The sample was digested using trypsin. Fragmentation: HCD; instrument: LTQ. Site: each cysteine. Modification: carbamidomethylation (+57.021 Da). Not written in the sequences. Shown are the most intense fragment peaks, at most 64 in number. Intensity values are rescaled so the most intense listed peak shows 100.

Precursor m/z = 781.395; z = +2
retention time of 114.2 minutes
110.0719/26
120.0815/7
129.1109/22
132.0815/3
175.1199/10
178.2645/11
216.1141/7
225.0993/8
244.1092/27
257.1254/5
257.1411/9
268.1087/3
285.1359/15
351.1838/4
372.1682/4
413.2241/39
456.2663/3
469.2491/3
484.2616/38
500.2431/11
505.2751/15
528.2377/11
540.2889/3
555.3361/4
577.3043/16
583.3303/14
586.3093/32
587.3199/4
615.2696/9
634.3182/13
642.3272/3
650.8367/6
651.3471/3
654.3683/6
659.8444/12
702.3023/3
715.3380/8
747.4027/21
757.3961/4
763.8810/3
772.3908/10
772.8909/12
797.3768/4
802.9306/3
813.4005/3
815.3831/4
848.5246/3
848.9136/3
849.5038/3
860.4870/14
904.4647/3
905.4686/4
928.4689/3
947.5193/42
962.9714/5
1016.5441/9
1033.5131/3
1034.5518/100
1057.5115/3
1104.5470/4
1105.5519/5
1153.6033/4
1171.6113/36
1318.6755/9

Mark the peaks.
110.0719 = H immonium, 120.0815 = F immonium, 175.1199 = y1, 216.1141 = a2, 225.0993 = HS internal, 244.1092 = b2, 257.1411 = FH-28 internal, 285.1359 = FH internal, 372.1682 = FHS internal, 500.2431 = a4, 505.2751 = y5, 528.2377 = b4, 577.3043 = y11-18(2+), 586.3093 = y11(2+), 615.2696 = b5, 634.3182 = y6, 650.8367 = y12-18(2+), 659.8444 = y12(2+), 702.3023 = b6, 747.4027 = y7, 772.3908 = precursor-18(2+), 772.8909 = precursor-18(2+) isotope, 797.3768 = b7-18, 815.3831 = b7, 860.4870 = y8, 928.4689 = b8, 947.5193 = y9, 1016.5441 = y10-18, 1034.5518 = y10, 1057.5115 = b9, 1153.6033 = y11-18, 1171.6113 = y11, 1318.6755 = y12

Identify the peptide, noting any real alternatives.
{"GWFHSSLLESAATR": "99%"}